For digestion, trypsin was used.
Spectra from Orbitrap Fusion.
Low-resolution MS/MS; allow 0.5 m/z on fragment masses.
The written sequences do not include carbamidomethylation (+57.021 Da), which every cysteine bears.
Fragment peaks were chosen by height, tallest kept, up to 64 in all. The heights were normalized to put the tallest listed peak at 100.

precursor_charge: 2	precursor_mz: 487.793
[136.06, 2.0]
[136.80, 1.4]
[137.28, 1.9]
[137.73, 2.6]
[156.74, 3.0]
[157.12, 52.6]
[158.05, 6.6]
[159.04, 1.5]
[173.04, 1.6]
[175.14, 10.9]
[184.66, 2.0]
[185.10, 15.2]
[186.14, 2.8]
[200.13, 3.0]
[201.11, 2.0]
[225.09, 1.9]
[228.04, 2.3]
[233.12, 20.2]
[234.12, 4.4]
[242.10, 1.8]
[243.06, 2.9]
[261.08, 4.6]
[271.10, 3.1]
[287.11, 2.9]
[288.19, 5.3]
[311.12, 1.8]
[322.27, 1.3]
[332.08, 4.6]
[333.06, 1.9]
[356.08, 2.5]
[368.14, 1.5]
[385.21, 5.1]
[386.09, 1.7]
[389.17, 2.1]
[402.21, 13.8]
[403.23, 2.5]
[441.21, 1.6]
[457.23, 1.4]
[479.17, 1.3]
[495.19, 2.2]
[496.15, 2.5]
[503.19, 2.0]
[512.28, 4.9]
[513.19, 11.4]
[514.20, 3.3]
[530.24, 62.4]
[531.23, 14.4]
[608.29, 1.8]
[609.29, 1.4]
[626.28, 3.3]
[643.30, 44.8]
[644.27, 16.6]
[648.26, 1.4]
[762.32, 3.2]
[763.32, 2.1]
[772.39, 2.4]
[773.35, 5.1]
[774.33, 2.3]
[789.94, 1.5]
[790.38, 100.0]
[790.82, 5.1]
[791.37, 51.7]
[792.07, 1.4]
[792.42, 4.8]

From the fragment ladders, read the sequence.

With m/z 487.793 and charge 2+, the precursor has a neutral mass of 973.571 Da.

y series, read from the C-terminus, beginning at water plus a proton (19.018):
y1 175.14: +156.12 = R
y2 288.19: +113.05 = L/I
y3 402.21: +114.02 = N
y4 530.24: +128.03 = K/Q
y5 643.30: +113.06 = L/I
y6 790.38: +147.08 = F
Spacing between the final y ion and MH+: 184.20 = a gap that may be A + L/I, or P + S (this step gives no order)

b series (read from the N-terminus; start 1.007, a proton):
b2 185.10: +184.09 = a gap that may be A + L/I, or P + S (this step gives no order)
b3 332.08: +146.98 = F

Result: [gap 184.09]FL(K/Q)NLR, incomplete where a mass is shown. Leu and Ile weigh the same, so both are written L.

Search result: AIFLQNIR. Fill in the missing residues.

AI weighs 184.121, for the gap of 184.09.
Total: 973.571 Da calculated, 973.571 Da from the precursor.

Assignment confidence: firm, 99%
Ion assignments: 157.12 a2 | 175.14 y1 | 185.10 b2 | 271.10 y2-NH3 | 288.19 y2 | 332.08 b3 | 385.21 y3-NH3 | 386.09 y3-NH3 M+1 | 402.21 y3 | 403.23 y3 M+1 | 512.28 y4-H2O | 513.19 y4-NH3 | 514.20 y4-NH3 M+1 | 530.24 y4 | 531.23 y4 M+1 | 626.28 y5-NH3 | 643.30 y5 | 644.27 y5 M+1 | 773.35 y6-NH3 | 774.33 y6-NH3 M+1 | 790.38 y6